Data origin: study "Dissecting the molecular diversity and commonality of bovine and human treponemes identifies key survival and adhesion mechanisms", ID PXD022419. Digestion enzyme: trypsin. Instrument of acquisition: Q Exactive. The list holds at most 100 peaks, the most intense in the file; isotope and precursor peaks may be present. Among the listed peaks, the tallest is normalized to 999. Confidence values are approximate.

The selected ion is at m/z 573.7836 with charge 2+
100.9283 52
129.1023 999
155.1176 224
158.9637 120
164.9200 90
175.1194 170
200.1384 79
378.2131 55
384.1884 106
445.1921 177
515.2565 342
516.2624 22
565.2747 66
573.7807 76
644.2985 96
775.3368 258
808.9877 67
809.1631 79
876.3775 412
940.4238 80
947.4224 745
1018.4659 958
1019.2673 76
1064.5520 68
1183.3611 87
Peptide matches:
- KAATMEGGPER 99%
Modified residues: none; Chemical formula: C46H79N15O17S; Calculated monoisotopic mass: 1145.5499 Da; Mass error: +2.4 ppm; Bonds covered: 7 of 10; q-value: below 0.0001; Observed mass: 1145.553 Da; Stretches of unproven order: G7-E10
Peak labels: {"1018.4659": "y10", "947.4224": "y9", "876.3775": "y8", "515.2565": "y5", "775.3368": "y7", "175.1194": "y1", "384.1884": "y3-17", "644.2985": "y6", "200.1384": "b2", "573.7807": "precursor^2", "565.2747": "precursor-17^2", "516.2624": "y5 iso1"}